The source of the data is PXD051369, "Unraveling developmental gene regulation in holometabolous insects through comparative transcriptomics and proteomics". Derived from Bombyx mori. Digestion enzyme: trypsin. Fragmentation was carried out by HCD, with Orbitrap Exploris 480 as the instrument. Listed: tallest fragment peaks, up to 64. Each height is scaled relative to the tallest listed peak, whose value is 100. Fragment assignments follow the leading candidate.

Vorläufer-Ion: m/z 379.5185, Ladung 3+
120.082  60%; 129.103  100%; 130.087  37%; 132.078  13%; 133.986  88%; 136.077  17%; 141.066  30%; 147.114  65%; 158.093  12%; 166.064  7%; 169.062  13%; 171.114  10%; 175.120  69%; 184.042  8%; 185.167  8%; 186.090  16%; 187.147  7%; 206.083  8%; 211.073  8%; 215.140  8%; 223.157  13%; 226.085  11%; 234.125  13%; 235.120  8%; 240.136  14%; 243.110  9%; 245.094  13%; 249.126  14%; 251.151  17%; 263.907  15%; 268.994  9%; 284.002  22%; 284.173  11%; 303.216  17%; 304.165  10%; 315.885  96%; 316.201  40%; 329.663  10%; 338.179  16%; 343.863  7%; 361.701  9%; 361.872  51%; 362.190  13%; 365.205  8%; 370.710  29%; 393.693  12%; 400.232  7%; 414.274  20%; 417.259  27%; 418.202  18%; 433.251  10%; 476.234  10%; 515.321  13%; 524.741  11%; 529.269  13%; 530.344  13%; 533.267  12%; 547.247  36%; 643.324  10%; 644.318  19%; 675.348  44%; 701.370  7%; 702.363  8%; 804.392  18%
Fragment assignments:
175.120: y1
304.165: y2
418.202: y3
547.247: y4
675.348: y5
338.179: y5(2+)
804.392: y6
476.234: y7(2+)
186.090: b2
329.663: y5-17(2+)
393.693: y6-18(2+)
524.741: y8-17(2+)
169.062: b2-17
158.093: a2
120.082: Imm-F
Likeliest peptide: ANFEKENER [99%]
Modifications: none
Chemical formula: C47H73N15O18
Monoisotopic mass: 1135.5258 Da
Matched intensity: 26%
Backbone bonds with an ion: 7 of 8
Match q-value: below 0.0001
Neutral mass: 1135.534 Da
Residues the ladder does not order: A1-N2